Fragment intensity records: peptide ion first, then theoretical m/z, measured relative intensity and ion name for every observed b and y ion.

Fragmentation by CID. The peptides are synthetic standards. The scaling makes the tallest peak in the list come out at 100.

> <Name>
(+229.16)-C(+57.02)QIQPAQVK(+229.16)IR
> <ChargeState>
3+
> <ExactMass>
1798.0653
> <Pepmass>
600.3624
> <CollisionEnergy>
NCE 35
peak_mz | RelativeIntensity | Ion
175.119 | 11.8 | y1
288.203 | 8.8 | y2
323.234 | 2.9 | y3^2
372.768 | 2.9 | y4^2
390.201 | 17.7 | b1
436.798 | 14.7 | y5^2
472.316 | 11.8 | y6^2
518.259 | 61.8 | b2
520.843 | 79.4 | y7^2
584.872 | 100.0 | y8^2
631.344 | 52.9 | b3
641.414 | 20.6 | y9^2
645.461 | 14.7 | y3
705.443 | 38.2 | y10^2
744.529 | 11.8 | y4
756.442 | 58.8 | b9^2
759.402 | 97.1 | b4
812.984 | 100.0 | b10^2
856.455 | 2.9 | b5
872.588 | 32.3 | y5
927.492 | 8.8 | b6
943.625 | 5.9 | y6
1040.678 | 55.9 | y7
1055.551 | 5.9 | b7
1168.736 | 5.9 | y8

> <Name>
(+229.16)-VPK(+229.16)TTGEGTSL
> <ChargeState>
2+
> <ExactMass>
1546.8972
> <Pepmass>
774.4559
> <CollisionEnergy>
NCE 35
peak_mz | RelativeIntensity | Ion
329.239 | 37.0 | b1
493.326 | 7.0 | b5^2
521.837 | 4.0 | b6^2
563.267 | 1.0 | y6
586.358 | 42.0 | b7^2
610.340 | 8.0 | y10^2
614.869 | 19.0 | b8^2
664.315 | 4.0 | y7
665.393 | 43.0 | b9^2
708.909 | 44.0 | b10^2
765.362 | 31.0 | y8
783.549 | 2.0 | b3
884.597 | 2.0 | b4
985.645 | 3.0 | b5
1042.666 | 2.0 | b6
1122.620 | 2.0 | y9
1171.709 | 2.0 | b7
1219.673 | 100.0 | y10
1228.730 | 1.0 | b8

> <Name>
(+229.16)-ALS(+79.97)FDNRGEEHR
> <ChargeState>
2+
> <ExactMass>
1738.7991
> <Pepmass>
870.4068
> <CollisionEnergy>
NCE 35
peak_mz | RelativeIntensity | Ion
301.207 | 6.0 | b1
312.178 | 30.0 | y2
414.291 | 9.0 | b2
441.220 | 16.0 | y3
570.263 | 2.0 | y4
580.266 | 2.0 | y9^2
581.290 | 3.0 | b3
627.284 | 16.0 | y5
650.300 | 4.0 | b9^2
663.765 | 4.0 | y10^2
714.822 | 9.0 | b10^2
720.307 | 4.0 | y11^2
728.358 | 4.0 | b4
783.386 | 10.0 | y6
843.385 | 74.0 | b5
897.429 | 100.0 | y7
957.428 | 3.0 | b6
1012.456 | 9.0 | y8
1113.529 | 5.0 | b7
1159.524 | 12.0 | y9
1170.551 | 2.0 | b8
1299.593 | 9.0 | b9
1326.522 | 3.0 | y10
1428.636 | 18.0 | b10
1565.695 | 11.0 | b11

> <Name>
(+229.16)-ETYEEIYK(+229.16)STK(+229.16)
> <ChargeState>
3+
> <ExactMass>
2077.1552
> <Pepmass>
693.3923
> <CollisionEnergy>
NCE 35
peak_mz | RelativeIntensity | Ion
359.213 | 22.0 | b1
376.276 | 17.0 | y1
460.260 | 12.0 | b2
461.310 | 26.0 | y4^2
477.323 | 17.0 | y2
542.842 | 34.0 | y5^2
564.355 | 47.0 | y3
599.384 | 53.0 | y6^2
623.324 | 11.0 | b3
663.905 | 51.0 | y7^2
728.427 | 19.0 | y8^2
752.366 | 30.0 | b4
757.911 | 75.0 | b8^2
801.427 | 14.0 | b9^2
809.958 | 21.0 | y9^2
851.951 | 15.0 | b10^2
860.482 | 100.0 | y10^2
881.409 | 48.0 | b5
921.613 | 13.0 | y4
994.493 | 22.0 | b6
1084.677 | 11.0 | y5
1157.556 | 11.0 | b7
1197.761 | 2.0 | y6
1326.803 | 2.0 | y7
1514.814 | 1.0 | b8

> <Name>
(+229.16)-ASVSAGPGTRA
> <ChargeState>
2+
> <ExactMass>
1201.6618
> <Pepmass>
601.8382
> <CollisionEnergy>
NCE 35
peak_mz | RelativeIntensity | Ion
246.156 | 1.0 | y2
301.207 | 17.0 | b1
347.204 | 2.0 | y3
388.239 | 24.0 | b2
408.222 | 1.0 | y9^2
451.738 | 5.0 | y10^2
487.308 | 26.0 | b3
501.278 | 12.0 | y5
557.314 | 100.0 | b10^2
558.299 | 47.0 | y6
574.340 | 35.0 | b4
629.337 | 14.0 | y7
645.377 | 35.0 | b5
702.398 | 76.0 | b6
716.369 | 42.0 | y8
799.451 | 2.0 | b7
815.437 | 19.0 | y9
856.473 | 13.0 | b8
902.469 | 54.0 | y10
957.520 | 9.0 | b9

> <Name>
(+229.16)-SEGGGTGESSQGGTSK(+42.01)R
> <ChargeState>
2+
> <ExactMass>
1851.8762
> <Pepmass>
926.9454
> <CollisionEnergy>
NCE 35
peak_mz | RelativeIntensity | Ion
317.202 | 11.0 | b1
345.224 | 2.0 | y2
432.257 | 4.0 | y3
446.245 | 35.0 | b2
503.266 | 11.0 | b3
533.304 | 4.0 | y4
560.288 | 13.0 | b4
590.326 | 10.0 | y5
617.309 | 12.0 | b5
618.794 | 3.0 | y12^2
647.347 | 25.0 | y6
675.816 | 2.0 | y14^2
718.357 | 17.0 | b6
775.378 | 24.0 | b7
862.438 | 21.0 | y8
904.421 | 100.0 | b8
949.470 | 73.0 | y9
991.453 | 18.0 | b9
1078.485 | 21.0 | b10
1135.534 | 28.0 | y11
1206.544 | 27.0 | b11
1236.582 | 12.0 | y12
1263.565 | 11.0 | b12
1293.603 | 13.0 | y13
1320.587 | 11.0 | b13
1350.624 | 12.0 | y14
1407.646 | 54.0 | y15
1421.634 | 9.0 | b14
1508.666 | 6.0 | b15
1536.688 | 13.0 | y16
1678.772 | 15.0 | b16